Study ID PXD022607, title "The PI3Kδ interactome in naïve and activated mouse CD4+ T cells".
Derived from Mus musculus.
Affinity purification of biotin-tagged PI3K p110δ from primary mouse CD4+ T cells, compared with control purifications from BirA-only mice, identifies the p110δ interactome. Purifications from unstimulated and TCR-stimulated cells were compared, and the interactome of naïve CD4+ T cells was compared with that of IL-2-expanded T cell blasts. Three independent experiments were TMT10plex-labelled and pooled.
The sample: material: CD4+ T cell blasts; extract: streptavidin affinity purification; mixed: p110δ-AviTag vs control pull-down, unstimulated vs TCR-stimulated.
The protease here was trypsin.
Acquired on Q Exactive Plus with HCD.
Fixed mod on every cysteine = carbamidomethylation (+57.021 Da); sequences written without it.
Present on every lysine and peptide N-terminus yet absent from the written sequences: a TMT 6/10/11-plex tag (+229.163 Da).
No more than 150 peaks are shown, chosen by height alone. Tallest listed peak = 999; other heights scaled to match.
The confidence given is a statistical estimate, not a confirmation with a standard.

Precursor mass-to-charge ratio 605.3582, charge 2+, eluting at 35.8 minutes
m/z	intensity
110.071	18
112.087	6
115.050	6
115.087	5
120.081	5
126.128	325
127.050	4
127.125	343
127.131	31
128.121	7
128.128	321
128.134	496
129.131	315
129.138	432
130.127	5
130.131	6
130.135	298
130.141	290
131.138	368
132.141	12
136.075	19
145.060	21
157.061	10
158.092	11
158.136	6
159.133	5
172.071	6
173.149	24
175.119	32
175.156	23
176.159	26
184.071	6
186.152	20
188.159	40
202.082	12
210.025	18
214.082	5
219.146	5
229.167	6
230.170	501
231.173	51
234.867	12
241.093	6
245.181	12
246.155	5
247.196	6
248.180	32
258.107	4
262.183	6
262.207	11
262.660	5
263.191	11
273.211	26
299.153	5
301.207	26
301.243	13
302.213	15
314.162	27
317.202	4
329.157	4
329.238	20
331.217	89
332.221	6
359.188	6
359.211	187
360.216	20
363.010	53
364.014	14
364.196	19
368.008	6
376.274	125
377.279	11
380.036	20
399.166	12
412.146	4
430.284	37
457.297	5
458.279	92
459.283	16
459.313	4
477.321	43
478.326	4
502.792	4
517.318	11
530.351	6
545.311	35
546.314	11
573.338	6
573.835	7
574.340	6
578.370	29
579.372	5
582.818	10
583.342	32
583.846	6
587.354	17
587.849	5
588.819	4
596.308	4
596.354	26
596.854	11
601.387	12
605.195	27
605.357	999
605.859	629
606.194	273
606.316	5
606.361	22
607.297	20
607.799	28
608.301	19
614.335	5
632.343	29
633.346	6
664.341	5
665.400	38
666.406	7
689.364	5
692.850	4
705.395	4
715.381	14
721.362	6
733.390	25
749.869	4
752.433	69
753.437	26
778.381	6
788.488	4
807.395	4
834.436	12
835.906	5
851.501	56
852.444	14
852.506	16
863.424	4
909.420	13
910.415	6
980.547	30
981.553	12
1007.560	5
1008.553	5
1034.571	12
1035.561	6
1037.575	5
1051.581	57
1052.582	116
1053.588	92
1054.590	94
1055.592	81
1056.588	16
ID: EVSSTTK [secure, 99%]
Elemental formula: C46[13C]8H94N10[15N]2O18 | Calculated monoisotopic mass: 1208.7018 Da | Precursor mass error: +0.0 ppm | Intensity explained: 78% | Cleavages seen: 6 of 6 | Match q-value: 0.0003 | Species: Mus musculus | Order not shown by the fragments: none
Marked peaks: 605.357 precursor 2+, 605.859 precursor 2+ isotope, 230.170 cleaved tag, 128.134 tag reporter, 129.138 tag reporter, 131.138 tag reporter, 127.125 tag reporter, 126.128 tag reporter, 128.128 tag reporter, 129.131 tag reporter, 130.135 tag reporter, 130.141 tag reporter, 359.211 b1, 376.274 y1, 458.279 b2, 331.217 a1, 752.433 y5, 851.501 y6, 231.173 cleaved tag isotope, 477.321 y2, 665.400 y4, 430.284 a2, 545.311 b3, 127.131 tag reporter, 578.370 y3, 632.343 b4, 596.354 precursor-H2O 2+, 753.437 y5 isotope, 733.390 b5, 606.361 precursor 2+ 2nd isotope, 360.216 b1 isotope, 852.506 y6 isotope, 459.283 b2 isotope, 715.381 b5-H2O, 132.141 tag reporter isotope, 834.436 b6, 377.279 y1 isotope, 517.318 a3, 596.854 precursor-H2O 2+ isotope, 546.314 b3 isotope, 666.406 y4 isotope, 332.221 a1 isotope, 633.346 b4 isotope, 130.131 tag reporter, 614.335 b4-H2O, 579.372 y3 isotope, 705.395 a5, 478.326 y2 isotope, 459.313 y2-H2O